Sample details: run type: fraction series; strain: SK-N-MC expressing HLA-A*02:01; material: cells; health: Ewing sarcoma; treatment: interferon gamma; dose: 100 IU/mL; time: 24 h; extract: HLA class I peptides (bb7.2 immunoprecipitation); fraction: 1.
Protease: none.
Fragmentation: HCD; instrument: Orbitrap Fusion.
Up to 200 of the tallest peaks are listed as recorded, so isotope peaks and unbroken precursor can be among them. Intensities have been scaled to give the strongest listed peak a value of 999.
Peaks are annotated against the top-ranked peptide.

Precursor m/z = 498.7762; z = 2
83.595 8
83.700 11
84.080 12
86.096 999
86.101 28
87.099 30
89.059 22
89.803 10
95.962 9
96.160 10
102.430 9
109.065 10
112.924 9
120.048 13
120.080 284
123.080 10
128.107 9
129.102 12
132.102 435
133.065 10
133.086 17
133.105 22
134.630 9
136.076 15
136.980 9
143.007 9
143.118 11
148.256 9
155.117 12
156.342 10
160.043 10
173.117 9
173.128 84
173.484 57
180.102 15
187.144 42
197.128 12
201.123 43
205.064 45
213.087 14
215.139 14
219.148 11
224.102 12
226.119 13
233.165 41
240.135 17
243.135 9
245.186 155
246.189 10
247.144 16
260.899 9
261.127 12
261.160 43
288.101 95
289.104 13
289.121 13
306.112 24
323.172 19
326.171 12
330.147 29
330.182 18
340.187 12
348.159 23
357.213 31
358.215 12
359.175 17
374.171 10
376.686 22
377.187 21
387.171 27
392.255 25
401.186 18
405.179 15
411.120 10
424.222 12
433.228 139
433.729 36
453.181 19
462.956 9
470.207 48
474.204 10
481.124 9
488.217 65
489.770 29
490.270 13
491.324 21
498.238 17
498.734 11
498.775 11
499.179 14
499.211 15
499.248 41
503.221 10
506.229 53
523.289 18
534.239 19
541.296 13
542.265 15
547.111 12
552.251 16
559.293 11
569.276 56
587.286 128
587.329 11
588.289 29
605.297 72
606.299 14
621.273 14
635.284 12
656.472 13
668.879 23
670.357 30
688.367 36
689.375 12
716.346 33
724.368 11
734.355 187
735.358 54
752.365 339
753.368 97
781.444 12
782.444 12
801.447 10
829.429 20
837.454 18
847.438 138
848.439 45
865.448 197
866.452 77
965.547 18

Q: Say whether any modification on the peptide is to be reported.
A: Yes, as follows: oxidation on M3.

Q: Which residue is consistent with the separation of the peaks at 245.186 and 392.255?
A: The distance between the peaks is 147.069, which fits the residue mass of phenylalanine (F), 147.068.

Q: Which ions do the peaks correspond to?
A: 86.096 = Imm-L/I, 87.099 = Imm-L/I iso1, 120.080 = Imm-F, 132.102 = y1, 133.105 = y1 iso1, 173.128 = a2, 201.123 = b2, 205.064 = M[Oxidation]G internal, 219.148 = VF-CO internal, 233.165 = FL-CO internal, 245.186 = y2, 246.189 = y2 iso1, 247.144 = VF internal, 261.127 = LM[Oxidation] internal, 261.160 = FL internal, 288.101 = M[Oxidation]GT-H2O internal, 289.104 = M[Oxidation]GT-H2O internal iso1, 306.112 = M[Oxidation]GT internal, 330.147 = b3-H2O, 348.159 = b3, 377.187 = a4, 387.171 = b4-H2O, 392.255 = y3, 405.179 = b4, 488.217 = b5-H2O, 489.770 = precursor-H2O^2+, 490.270 = precursor-H2O^2+ iso1, 491.324 = y4, 498.775 = precursor^2+, 506.229 = b5, 541.296 = b6-CH4SO, 587.286 = b6-H2O, 588.289 = b6-H2O iso1, 605.297 = b6, 606.299 = b6 iso1, 688.367 = b7-CH4SO, 689.375 = b7-CH4SO iso1, 724.368 = a7, 734.355 = b7-H2O, 735.358 = b7-H2O iso1, 752.365 = b7, 753.368 = b7 iso1, 801.447 = b8-CH4SO, 837.454 = a8, 847.438 = b8-H2O, 848.439 = b8-H2O iso1, 865.448 = b8, 866.452 = b8 iso1

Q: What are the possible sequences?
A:
- SLM[Oxidation]GTVFLL (0.99)